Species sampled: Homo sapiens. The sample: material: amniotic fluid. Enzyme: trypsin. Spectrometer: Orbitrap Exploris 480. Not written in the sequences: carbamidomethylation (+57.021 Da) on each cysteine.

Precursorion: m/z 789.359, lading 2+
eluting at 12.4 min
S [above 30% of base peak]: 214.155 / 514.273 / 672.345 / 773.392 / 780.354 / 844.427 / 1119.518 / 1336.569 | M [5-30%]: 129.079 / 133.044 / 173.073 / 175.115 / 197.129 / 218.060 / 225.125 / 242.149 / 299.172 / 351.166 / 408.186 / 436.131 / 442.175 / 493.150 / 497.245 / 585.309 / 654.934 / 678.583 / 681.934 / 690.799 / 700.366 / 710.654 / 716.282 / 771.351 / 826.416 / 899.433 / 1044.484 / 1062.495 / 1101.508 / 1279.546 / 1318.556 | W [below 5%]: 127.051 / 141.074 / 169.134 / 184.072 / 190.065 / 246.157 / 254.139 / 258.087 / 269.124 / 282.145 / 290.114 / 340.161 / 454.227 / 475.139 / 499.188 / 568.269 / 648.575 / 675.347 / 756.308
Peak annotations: 246.157 is y2 +AR, 514.273 is y5 +PGN, 585.309 is y6 +A, 672.345 is y7 +S, 773.392 is y8 +T, 844.427 is y9 +A, 1062.495 is y10 +W[+31.9898], 1119.518 is y11 +G, 1279.546 is y12 +C, 1336.569 is y13 +G, 242.149 is b2 +QL, 299.172 is b3 +G, 497.245 is y5-NH3, 826.416 is y9-H2O, 1044.484 is y10-H2O, 1101.508 is y11-H2O, 1318.556 is y13-H2O, 225.125 is b2-NH3, 282.145 is b3-NH3, 442.175 is b4-NH3, 716.282 is b6-H2O, 214.155 is a2, 780.354 is parent-H2O 2+, 190.065 is int(GC-CO), 218.060 is int(GC), 269.124 is int(PGN), 290.114 is int(W[+31.9898]A), 340.161 is int(APGN), 436.131 is int(CGW[+31.9898]), 493.150 is int(GCGW[+31.9898]), 133.044 is imm. C(cam)
Peptide matches: {"QLGCGW[+31.9898]ATSAPGNAR": "fairly high, 90%"}
Bonds covered: 10 of 14
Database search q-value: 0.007
From protein: Scavenger receptor cysteine-rich domain-containing protein DMBT1 (DMBT1, Q9UGM3)
Neutral mass: 1576.703 Da